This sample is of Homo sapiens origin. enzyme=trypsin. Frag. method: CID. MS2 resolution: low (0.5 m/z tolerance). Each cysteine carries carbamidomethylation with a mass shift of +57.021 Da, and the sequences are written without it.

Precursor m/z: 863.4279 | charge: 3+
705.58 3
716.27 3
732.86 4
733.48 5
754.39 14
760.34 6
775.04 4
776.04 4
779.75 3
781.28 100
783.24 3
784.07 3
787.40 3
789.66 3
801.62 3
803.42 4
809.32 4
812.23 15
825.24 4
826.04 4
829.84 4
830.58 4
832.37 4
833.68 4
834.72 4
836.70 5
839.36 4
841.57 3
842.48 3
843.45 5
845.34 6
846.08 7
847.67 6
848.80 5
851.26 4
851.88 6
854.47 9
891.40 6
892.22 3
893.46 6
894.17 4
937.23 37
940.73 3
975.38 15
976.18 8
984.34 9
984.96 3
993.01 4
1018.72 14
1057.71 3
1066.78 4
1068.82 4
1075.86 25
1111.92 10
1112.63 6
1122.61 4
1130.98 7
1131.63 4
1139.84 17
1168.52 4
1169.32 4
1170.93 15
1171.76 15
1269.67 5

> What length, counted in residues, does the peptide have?
A total of 21 residues.

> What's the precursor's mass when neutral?
2587.262 Da, found by subtracting 1.00728 from the m/z and multiplying the difference by 3.

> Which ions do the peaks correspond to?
{"801.62": "y_6", "812.23": "y_14^2", "937.23": "y_16^2", "1018.72": "y_17^2", "1075.86": "y_18^2", "1139.84": "y_19^2", "716.27": "b_5"}

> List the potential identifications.
YFQNYSYGGVIQDDHIPFLRR
Confidence in the match: 99%
Could also be: nothing close

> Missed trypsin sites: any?
The enzyme failed to cut after R20, giving a count of 1.

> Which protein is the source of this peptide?
Glutaminyl-peptide cyclotransferase (QPCT, Q16769), residues 293 to 313.

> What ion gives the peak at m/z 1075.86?
The signal at m/z 1075.86 corresponds to y_18^2, namely the last 18 residues (NYSYGGVIQDDHIPFLRR), charge 2+.